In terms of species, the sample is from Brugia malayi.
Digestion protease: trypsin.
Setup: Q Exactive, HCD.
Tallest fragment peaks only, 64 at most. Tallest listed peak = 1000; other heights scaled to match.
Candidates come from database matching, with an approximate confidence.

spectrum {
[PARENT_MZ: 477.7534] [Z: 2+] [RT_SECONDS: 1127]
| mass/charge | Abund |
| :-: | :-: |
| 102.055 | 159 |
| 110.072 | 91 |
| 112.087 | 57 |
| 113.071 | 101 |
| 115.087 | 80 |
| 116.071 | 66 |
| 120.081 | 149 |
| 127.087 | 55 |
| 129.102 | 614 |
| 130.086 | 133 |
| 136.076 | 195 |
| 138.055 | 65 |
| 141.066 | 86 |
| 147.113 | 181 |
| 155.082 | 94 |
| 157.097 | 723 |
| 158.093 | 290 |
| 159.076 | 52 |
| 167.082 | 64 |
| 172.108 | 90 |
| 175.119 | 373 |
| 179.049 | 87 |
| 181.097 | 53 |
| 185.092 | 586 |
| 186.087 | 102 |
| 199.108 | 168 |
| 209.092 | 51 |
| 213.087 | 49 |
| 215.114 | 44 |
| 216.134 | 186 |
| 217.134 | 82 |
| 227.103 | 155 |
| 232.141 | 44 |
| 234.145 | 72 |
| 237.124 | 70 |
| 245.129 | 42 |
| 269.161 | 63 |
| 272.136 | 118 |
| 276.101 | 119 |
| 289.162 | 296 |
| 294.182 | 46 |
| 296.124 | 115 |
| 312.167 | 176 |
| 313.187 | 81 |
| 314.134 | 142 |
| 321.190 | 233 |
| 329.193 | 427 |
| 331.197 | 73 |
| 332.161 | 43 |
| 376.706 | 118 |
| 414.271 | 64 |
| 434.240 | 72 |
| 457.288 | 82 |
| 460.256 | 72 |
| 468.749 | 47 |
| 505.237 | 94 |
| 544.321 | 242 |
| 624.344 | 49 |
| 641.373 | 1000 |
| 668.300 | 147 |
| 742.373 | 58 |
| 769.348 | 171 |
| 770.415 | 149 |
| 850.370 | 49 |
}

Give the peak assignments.
imm. E 102.06; imm. R-17 112.09; internal-PG-28 127.09; internal-PG 155.08; a2 157.10; y1-17 158.09; b2-18 167.08; y1 175.12; b2 185.09; internal-PE-28 199.11; internal-PE-18 209.09; y2-17 215.11; internal-SK 216.13; internal-PE 227.10; y2 232.14; b3-18 296.12; y3-17 312.17; internal-PSK 313.19; b3 314.13; y6^2 321.19; y3 329.19; y7-18^2 376.71; y8^2 434.24; y4 457.29; precursor-18^2 468.75; y5 544.32; y6-17 624.34; y6 641.37; y7 770.42

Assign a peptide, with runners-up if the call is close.
SPEPSKPGR - 99%

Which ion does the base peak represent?
The peak at m/z 641.373 is assigned to y6, which represents the last 6 residues (PSKPGR), charge 1+.

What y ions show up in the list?
y1, y2, y3, y4, y5, y6, y7 and y8.